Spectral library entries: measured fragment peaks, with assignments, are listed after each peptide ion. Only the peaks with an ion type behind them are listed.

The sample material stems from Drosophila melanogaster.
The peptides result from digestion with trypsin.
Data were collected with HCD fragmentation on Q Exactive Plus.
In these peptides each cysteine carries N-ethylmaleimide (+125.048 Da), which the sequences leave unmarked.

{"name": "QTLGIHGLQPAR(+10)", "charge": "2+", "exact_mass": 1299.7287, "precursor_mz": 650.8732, "mass": [101.072, 110.072, 141.102, 169.097, 185.128, 202.119, 212.103, 213.087, 215.139, 230.114, 325.187, 353.217, 382.209, 383.192, 394.724, 400.219, 479.777, 481.276, 495.294, 536.319, 586.843, 594.360, 632.358, 641.867, 642.361, 788.441, 803.444, 901.526, 931.501, 948.530, 958.547, 1071.629], "height": [48, 93, 32, 32, 89, 28, 72, 23, 23, 84, 30, 142, 35, 64, 160, 49, 56, 51, 34, 110, 49, 29, 22, 641, 1000, 334, 25, 33, 48, 25, 134, 81], "annotation": ["a1", "H immonium", "internal-PA-CO", "internal-PA", "y1", "a2", "b2-H2O", "b2-NH3", "internal-TL", "b2", "b3-H2O", "y3", "b4-H2O", "b4-NH3", "y7^2", "b4", "y9^2", "y4", "b5-H2O", "y10^2", "y11^2", "y5", "b6-H2O", "precursor-H2O^2", "precursor-NH3^2", "y7", "b8-NH3", "y8", "b9-NH3", "b9", "y9", "y10"]}
Conf.: 0.99